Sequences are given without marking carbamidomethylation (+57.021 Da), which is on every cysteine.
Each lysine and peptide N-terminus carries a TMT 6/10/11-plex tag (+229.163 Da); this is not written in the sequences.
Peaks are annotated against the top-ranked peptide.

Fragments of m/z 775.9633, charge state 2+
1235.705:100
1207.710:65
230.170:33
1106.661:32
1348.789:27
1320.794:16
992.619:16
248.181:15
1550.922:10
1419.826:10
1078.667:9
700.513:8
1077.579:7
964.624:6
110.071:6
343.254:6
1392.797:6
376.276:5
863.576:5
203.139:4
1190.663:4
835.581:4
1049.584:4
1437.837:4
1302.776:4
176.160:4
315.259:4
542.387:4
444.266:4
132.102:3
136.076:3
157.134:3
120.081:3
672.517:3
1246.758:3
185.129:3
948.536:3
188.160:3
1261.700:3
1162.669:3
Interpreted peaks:
132.102  y(1)
136.076  immonium Y
185.129  y(2)-H2O
203.139  y(2)
230.170  cleaved tag
315.259  a(1)
343.254  b(1)
672.517  a(2)
700.513  b(2)
835.581  a(3)
863.576  b(3)
964.624  a(4)
992.619  b(4)
1078.667  a(5)
1106.661  b(5)
1190.663  y(8)-H2O
1207.710  a(6)
1235.705  b(6)
1320.794  a(7)
1348.789  b(7)
1419.826  b(8)
1550.922  prec
Top candidate: LKYENELAL, 0.99
Chemical formula: C66[13C]8H121N13[15N]2O20; Theoretical neutral mass: 1549.9121 Da; Bonds covered: 8 of 8; Precursor neutral mass: 1549.912 Da; Peptide ends: one end was not made by the enzyme

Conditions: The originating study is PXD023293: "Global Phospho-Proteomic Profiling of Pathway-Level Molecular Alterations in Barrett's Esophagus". Species of origin: Homo sapiens. The sample: material: esophageal biopsy; multiplexed: Barrett's esophagus, paired adjacent normal and non-Barrett's control biopsies. Digestion protease: trypsin. The instrument was Q Exactive HF-X. Fragment peaks have been charge-reduced to 1+ wherever their charge could be determined.